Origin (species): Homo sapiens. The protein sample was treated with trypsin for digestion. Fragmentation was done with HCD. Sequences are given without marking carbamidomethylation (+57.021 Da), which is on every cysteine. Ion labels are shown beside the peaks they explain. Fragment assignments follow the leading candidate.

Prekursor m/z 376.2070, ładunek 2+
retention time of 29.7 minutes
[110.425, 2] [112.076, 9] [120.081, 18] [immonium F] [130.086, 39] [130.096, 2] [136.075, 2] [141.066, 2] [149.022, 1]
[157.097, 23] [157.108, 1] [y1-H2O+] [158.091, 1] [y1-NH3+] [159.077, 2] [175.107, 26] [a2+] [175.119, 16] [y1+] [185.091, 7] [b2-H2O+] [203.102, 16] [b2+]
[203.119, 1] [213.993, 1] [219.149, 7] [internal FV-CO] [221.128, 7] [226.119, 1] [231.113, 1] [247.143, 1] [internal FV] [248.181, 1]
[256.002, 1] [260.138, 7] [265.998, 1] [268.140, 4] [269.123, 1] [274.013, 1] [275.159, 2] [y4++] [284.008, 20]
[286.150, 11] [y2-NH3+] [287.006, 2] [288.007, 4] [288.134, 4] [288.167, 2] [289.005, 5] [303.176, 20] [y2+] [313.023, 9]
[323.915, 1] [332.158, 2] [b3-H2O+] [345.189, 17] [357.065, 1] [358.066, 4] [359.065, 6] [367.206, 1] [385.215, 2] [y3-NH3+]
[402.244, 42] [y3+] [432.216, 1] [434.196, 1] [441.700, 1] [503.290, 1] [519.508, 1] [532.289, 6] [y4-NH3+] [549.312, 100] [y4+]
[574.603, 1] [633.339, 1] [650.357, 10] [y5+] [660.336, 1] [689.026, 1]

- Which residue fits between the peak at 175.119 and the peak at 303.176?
  The spacing of 128.057 matches glutamine (Q), whose residue mass is 128.059.

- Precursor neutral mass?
  The expression (m/z − 1.00728) × 2 evaluates to 750.399 Da.

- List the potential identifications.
  TTFVQR
Match confidence: 0.99

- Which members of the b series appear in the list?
  b2.